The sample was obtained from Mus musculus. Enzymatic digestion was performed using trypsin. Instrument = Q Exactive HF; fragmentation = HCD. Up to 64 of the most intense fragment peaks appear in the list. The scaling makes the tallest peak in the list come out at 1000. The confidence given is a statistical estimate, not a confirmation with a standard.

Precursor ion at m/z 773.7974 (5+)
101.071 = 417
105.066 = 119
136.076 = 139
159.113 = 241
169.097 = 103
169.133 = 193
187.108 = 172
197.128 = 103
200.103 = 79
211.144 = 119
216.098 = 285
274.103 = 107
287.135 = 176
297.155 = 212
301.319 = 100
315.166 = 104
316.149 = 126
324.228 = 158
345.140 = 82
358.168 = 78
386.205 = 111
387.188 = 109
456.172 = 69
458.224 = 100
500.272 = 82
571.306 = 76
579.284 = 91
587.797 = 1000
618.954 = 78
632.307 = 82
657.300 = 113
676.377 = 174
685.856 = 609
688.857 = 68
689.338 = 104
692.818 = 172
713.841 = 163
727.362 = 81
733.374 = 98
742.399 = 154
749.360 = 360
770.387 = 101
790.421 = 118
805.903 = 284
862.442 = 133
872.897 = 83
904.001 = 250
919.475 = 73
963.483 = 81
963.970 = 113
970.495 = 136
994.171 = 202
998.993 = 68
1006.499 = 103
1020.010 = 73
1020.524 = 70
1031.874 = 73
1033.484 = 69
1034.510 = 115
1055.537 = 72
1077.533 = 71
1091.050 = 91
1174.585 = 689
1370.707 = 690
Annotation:
y5+: 676.38
y6+ +N: 790.42
y8+ +SE: 1006.50
y9+ +A: 1077.53
y10+ +P: 1174.59
y10++: 587.80
y12+ +PV: 1370.71
y12++: 685.86
y13++ +I: 742.40
y16++ +PLI: 904.00
y25+++: 970.50
y26+++ +A: 994.17
y27+++ +L: 1031.87
b2+ +VS: 187.11
b3+ +Q: 315.17
b4+ +A: 386.21
y10-NH3++: 579.28
b2-H2O+: 169.10
b3-H2O+: 297.16
a2+: 159.11
precursor-NH3^5: 770.39
int PV-CO: 169.13
int PV: 197.13
int QA: 200.10
int PL: 211.14
int SQ: 216.10
int ASD: 274.10
int SQA: 287.14
int SDL: 316.15
int PLI: 324.23
int AASD: 345.14
int ASDL: 387.19
Imm-Q: 101.07
Imm-Y: 136.08
Candidate: VSQAASDLLAYCEAHVREDPLIIPVPASENPFREK
Conf.: 0.90
Error: -0.3 ppm
Share of listed intensity explained: 70%
Bond coverage: 14 of 34
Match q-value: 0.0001
Protein: Guanine nucleotide-binding protein G(I)/G(S)/G(O) subunit gamma-4 (Gng4, P50153)
Residues: 34-68
Species: Mus musculus